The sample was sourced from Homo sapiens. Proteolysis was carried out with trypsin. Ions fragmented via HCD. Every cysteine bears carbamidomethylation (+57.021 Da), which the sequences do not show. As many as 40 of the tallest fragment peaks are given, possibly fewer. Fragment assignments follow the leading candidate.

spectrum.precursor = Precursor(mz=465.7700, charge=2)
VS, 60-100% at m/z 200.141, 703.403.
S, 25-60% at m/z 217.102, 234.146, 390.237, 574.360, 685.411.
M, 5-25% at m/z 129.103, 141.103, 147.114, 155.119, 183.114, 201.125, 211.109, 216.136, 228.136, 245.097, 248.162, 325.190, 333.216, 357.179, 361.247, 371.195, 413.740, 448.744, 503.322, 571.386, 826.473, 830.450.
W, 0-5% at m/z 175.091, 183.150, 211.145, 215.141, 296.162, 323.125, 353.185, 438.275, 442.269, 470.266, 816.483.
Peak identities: 200.14: a2 | 703.40: y7 | 574.36: y6 | 390.24: y4 | 234.15: y2 | 228.14: b2 | 503.32: y5 | 129.10: y1-H2O | 357.18: b3 | 147.11: y1 | 211.11: b2-NH3 | 333.22: y3 | 371.20: internal Q(deam)ALG | 216.14: y2-H2O | 816.48: y8
Rank 1: NLQ(deam)ALGVSK - 99%
PTMs: deamidation on Q3; Calculated monoisotopic mass: 929.5182 Da; Precursor error: +7.8 ppm; Bonds covered: 8 of 8; Precursor neutral mass: 929.525 Da